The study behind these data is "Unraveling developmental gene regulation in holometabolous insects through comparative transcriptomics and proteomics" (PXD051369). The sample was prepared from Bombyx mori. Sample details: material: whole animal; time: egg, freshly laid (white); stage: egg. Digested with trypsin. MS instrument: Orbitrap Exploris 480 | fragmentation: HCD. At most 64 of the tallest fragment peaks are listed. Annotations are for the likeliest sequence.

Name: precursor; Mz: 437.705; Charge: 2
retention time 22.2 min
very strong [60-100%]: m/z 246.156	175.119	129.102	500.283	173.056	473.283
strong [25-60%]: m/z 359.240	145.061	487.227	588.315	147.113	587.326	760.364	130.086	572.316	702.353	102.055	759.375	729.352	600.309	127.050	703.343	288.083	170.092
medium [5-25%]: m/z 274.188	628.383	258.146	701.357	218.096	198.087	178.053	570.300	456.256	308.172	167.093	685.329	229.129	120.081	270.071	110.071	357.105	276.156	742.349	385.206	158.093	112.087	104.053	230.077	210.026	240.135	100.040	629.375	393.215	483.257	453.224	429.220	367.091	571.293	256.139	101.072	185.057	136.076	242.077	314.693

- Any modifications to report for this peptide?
  Yes, the peptide has deamidation on N1.

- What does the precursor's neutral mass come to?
  873.395 Da, where the mass equals 2 times (m/z − 1.00728).

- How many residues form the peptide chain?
  Its length is 8 residues.

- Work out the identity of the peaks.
  112.087	Imm-R-NH3
145.061	a2
158.093	y1-NH3
173.056	b2
175.119	y1
229.129	y2-NH3
230.077	int DN
246.156	y2
270.071	b3-H2O
288.083	b3
359.240	y3
456.256	y4-NH3
473.283	y4
570.300	y5-NH3
587.326	y5
685.329	y6-NH3
702.353	y6
742.349	y7-NH3
759.375	y7

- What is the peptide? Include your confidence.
  N[Deamidated]GDNNIAR
Conf.: high